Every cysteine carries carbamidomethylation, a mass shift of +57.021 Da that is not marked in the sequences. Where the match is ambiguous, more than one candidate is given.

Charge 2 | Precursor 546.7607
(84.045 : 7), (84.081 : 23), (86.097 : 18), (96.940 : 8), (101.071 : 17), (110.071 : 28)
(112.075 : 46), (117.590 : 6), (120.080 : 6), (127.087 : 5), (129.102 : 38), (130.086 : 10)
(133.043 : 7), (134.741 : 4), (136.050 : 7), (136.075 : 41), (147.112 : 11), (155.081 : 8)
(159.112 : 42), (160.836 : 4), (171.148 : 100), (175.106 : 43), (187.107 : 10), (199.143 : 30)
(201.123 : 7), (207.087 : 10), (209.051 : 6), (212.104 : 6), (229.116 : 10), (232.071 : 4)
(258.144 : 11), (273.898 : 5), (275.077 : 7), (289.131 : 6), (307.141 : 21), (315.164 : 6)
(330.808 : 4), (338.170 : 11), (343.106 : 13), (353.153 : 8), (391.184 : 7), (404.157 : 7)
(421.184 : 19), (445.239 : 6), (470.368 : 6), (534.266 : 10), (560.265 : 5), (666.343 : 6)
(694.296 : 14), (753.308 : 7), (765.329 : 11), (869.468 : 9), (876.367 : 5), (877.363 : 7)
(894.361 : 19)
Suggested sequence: VVEACLNCK
Est. probability: 99%
Lower-ranked matches: none found
Formula: C44H77N13O15S2
Theoretical neutral mass: 1091.5104 Da
Matched intensity: 45%
Stretches of unproven order: none
Labelled peaks: E-H2O immonium 84.045 | K-NH3 immonium 84.081 | L/I immonium 86.097 | y1-H2O 129.102 | y1-NH3 130.086 | C(cam) immonium 133.043 | y1 147.112 | a2 171.148 | b2 199.143 | y2-H2O 289.131 | y2 307.141 | y3-NH3 404.157 | y3 421.184 | y4 534.266 | y5 694.296 | y6 765.329 | y7-H2O 876.367 | y7 894.361

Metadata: Organism(s): Nitrospira moscoviensis. The sample: run type: fraction series; strain: M-1; genome: NZ_CP011801.1; material: cells; medium: NOB mineral salts medium with nitrite; setting: membrane bioreactor, steady state; extract: soluble protein fraction, high pH reversed-phase fractionated; fraction: high pH fraction 3. Peptides were produced with trypsin as the protease. Source instrument: Q Exactive.